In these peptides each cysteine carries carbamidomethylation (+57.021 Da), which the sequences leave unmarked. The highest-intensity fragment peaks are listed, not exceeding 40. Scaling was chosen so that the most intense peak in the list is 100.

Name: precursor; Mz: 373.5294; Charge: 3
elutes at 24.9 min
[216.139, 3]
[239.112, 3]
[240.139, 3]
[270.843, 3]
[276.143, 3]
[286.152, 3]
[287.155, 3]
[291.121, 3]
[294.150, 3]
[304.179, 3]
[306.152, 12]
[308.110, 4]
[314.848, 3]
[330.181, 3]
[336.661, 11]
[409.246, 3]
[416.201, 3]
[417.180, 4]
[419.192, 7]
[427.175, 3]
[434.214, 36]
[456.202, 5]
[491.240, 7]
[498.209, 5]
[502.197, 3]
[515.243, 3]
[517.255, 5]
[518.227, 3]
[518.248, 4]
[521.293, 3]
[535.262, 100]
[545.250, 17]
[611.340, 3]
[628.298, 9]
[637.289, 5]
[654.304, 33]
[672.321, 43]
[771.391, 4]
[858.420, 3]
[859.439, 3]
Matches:
1. FLSVHTMGAR: 0.99
Modifications: none; Bonds covered: 5 of 9; From protein: NADH-ubiquinone oxidoreductase subunit (CCNA_03718, A0A0H3CCA7); Location: 89-98
Matched peaks: internal HT (239.11), y3-NH3 (286.15), b3-H2O (330.18), y6 2+ (336.66), internal HTMG (427.18), y4 (434.21), y5-H2O (517.26), y5 (535.26), y6-H2O (654.30), y6 (672.32), y7 (771.39), y8 (858.42)

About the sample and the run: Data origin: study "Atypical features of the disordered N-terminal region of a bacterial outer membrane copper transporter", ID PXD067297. Sample source (organism): Caulobacter vibrioides NA1000. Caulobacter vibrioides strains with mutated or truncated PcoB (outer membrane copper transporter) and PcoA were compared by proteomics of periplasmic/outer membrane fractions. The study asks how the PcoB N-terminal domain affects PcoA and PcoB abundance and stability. The sample: strain: NA1000; medium: PYE. Protease used: trypsin. Run on timsTOF Pro.